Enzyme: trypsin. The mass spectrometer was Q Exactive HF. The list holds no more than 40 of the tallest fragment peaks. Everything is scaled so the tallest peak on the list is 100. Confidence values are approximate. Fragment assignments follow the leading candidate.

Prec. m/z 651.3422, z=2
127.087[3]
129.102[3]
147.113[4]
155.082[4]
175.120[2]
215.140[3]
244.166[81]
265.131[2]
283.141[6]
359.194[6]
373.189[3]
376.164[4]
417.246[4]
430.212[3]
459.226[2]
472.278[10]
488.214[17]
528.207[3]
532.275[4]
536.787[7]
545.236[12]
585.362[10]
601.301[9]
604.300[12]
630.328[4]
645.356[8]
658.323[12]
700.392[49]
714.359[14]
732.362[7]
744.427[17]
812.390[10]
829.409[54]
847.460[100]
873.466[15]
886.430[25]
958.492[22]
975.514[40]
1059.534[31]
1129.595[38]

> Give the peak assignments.
147.11 -> y1 | 244.17 -> y2 | 359.19 -> y3 | 472.28 -> y4 | 585.36 -> y5 | 700.39 -> y6 | 847.46 -> y7 | 975.51 -> y8 | 536.79 -> y9^2 | 1129.60 -> y10 | 129.10 -> y1-H2O | 958.49 -> y8-NH3 | 155.08 -> b2-H2O | 812.39 -> b8-H2O | 283.14 -> int GPQ | 373.19 -> int PQF | 430.21 -> int GPQF | 488.21 -> int PQFD | 601.30 -> int PQFDI

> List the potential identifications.
ATGPQFDILDPK
Confidence: firm
Not ruled out: none

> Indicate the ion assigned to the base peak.
m/z: 847.460 | Ion: y7 | Description: the last 7 residues (FDILDPK), charge 1+

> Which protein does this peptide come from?
Uncharacterized protein (BN1205_043120, B9PZY8, Toxoplasma gondii), residues 80 to 91.